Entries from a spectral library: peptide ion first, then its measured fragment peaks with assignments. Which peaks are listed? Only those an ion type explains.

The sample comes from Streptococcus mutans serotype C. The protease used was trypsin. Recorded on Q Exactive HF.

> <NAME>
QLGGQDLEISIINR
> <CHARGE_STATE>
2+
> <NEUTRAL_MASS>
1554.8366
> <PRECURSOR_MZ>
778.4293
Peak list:
175.119(3327) "y1"
201.123(1257) "internal-IS"
214.155(5829) "a2"
224.139(1783) "b2-H2O"
225.123(2044) "b2-NH3"
242.149(1781) "b2"
243.109(1749) "internal-GGQ"
282.145(1398) "b3-NH3"
289.161(2220) "y2"
301.114(1191) "internal-GQD"
339.168(1357) "b4-NH3"
356.190(1761) "b4"
358.134(1631) "internal-GGQD"
402.245(3564) "y3"
467.224(1427) "b5-NH3"
515.329(1402) "y4"
581.266(1661) "b6-H2O"
582.252(4170) "b6-NH3"
602.362(7133) "y5"
715.447(7197) "y6"
769.418(5707) "precursor-H2O²⁺"
844.488(7372) "y7"
957.571(6103) "y8"
1072.599(6142) "y9"
1314.701(9999) "y12"
Probability correct: 0.99

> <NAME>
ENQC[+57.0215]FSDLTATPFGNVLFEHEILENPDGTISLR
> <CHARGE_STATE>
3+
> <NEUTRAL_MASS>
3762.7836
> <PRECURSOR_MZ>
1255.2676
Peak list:
354.141(4135) "b3-H2O"
372.151(970) "b3"
375.237(739) "y3"
416.192(2004) "internal-PFGN"
514.170(2929) "b4-H2O"
515.166(799) "b4-NH3"
515.261(1242) "internal-PFGNV"
532.178(904) "b4"
646.388(9999) "y6"
858.466(6630) "y8"
972.514(4633) "y9"
1101.543(3120) "y10"
1214.635(4553) "y11"
1240.629(851) "y22-NH3²⁺"
1249.130(4104) "y22²⁺"
1249.637(7211) "y22²⁺ 13C"
1299.668(930) "y23²⁺"
1327.711(3969) "y12"
1335.171(770) "y24²⁺"
1456.754(2466) "y13"
1593.836(4475) "y14"
1852.885(1055) "y16-NH3"
1869.916(3283) "y16"
1982.981(2428) "y17"
Probability correct: 0.99